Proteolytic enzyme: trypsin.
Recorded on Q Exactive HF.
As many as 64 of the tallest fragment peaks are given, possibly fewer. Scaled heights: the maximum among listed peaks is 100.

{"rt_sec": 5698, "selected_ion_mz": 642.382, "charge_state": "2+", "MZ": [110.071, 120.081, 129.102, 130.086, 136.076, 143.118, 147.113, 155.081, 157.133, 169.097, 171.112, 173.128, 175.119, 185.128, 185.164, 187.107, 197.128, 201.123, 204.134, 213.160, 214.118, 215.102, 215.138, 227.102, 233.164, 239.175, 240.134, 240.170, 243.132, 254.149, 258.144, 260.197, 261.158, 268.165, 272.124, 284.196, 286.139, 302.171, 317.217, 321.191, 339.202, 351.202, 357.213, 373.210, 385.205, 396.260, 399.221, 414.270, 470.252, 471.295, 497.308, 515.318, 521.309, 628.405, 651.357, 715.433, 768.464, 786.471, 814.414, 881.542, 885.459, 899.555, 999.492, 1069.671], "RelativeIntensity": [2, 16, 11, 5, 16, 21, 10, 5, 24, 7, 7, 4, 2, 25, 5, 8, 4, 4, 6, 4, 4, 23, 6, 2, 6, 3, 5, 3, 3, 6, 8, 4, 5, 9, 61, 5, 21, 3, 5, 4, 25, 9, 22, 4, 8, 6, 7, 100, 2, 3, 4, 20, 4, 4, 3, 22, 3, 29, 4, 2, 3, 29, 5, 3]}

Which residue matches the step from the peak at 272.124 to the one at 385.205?
The interval measures 113.081 and matches leucine or isoleucine (L/I), residue mass 113.084.

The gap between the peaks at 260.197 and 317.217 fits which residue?
Measured gap 57.020 versus residue mass 57.021: a match to glycine (G).

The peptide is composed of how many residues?
Number of residues: 13.

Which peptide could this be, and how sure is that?
VDGILASITPGLK (confident, 99%)

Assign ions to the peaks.
y1-H2O 129.102 | y1-NH3 130.086 | int(GI-CO) 143.118 | y1 147.113 | int(PG) 155.081 | int(LA-CO) 157.133 | int(GI) 171.112 | int(SI-CO) 173.128 | int(LA) 185.128 | a2 187.107 | int(IT-H2O) 197.128 | int(SI) 201.123 | b2 215.102 | int(IT) 215.138 | y2 260.197 | int(PGL) 268.165 | b3 272.124 | int(GIL) 284.196 | int(DGI) 286.139 | int(SIT) 302.171 | y3 317.217 | a4 357.213 | int(ASIT) 373.210 | b4 385.205 | y4-H2O 396.260 | int(DGIL) 399.221 | y4 414.270 | y5-H2O 497.308 | y5 515.318 | y6 628.405 | y7 715.433 | y8-H2O 768.464 | y8 786.471 | y9-H2O 881.542 | y9 899.555

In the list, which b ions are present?
b2, b3 and b4.